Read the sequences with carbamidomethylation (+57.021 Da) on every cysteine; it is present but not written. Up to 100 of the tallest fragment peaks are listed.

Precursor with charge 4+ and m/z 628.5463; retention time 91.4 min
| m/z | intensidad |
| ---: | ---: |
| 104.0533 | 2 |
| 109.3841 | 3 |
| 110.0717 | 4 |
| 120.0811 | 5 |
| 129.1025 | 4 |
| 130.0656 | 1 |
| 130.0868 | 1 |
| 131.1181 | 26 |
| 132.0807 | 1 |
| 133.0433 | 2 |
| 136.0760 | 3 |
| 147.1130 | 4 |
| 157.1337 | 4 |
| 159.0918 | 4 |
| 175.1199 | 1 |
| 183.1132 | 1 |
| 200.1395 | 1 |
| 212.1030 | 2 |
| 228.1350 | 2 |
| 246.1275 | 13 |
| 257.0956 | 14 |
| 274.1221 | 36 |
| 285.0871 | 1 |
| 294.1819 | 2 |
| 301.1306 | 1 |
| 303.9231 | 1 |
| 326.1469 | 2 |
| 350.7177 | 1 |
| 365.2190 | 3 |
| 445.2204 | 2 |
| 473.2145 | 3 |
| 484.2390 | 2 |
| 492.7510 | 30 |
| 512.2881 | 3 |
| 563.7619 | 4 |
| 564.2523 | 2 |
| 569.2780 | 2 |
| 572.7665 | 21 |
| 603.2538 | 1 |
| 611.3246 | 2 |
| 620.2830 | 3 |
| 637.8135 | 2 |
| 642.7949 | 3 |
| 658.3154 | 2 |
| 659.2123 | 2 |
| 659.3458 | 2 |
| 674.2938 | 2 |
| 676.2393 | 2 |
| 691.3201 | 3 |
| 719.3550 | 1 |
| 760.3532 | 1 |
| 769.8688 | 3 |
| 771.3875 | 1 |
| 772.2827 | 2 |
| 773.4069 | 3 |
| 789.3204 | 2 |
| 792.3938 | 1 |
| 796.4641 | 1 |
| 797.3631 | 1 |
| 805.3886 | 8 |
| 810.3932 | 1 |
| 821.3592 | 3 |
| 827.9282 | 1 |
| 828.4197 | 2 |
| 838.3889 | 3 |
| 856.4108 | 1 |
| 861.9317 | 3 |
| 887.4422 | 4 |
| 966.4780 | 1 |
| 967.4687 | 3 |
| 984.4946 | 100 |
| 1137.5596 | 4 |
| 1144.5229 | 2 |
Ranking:
* WDEMNILATYHPADKDYGLMK (prob. 90%)
Error: -2.0 ppm
Matched intensity: 23%
Backbone bonds with an ion: 8 of 20
Protein match: Protein phosphatase inhibitor 2 (Ppp1r2, Q9DCL8)
Organism: Mus musculus
Precursor neutral mass: 2510.156 Da
Residues whose order the peaks leave open: W1-N5, T9-Y10, P12-D16, Y17-M20
Peaks accounted for:
a2	274.12
y14 2+	805.39
imm(W)	159.09
y10	1137.56
y1	147.11
imm(H)	110.07
y1-H2O	129.10
y15 2+	861.93
internal ATYH	473.21
imm(Y)	136.08
y13 2+	769.87
b5	676.24
imm(M)	104.05
b6	789.32
b5-NH3	659.21
y10 2+	569.28
y11 2+	637.81
y5	611.32
y1-NH3	130.09
Probable co-eluting peptide: ICPNNFFAFK, charge 2, m/z 629.31; its peaks: y2 294.18, y3 365.22, y4 512.29, y7 887.44, y8 984.49, y9 1144.52

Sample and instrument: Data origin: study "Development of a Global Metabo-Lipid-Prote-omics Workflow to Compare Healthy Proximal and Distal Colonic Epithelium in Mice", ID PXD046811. The analysed material came from Mus musculus. Conditions of this sample: genotype: wild type; health: healthy. The digesting enzyme was trypsin. Note that the data were acquired on Q Exactive HF-X with HCD fragmentation.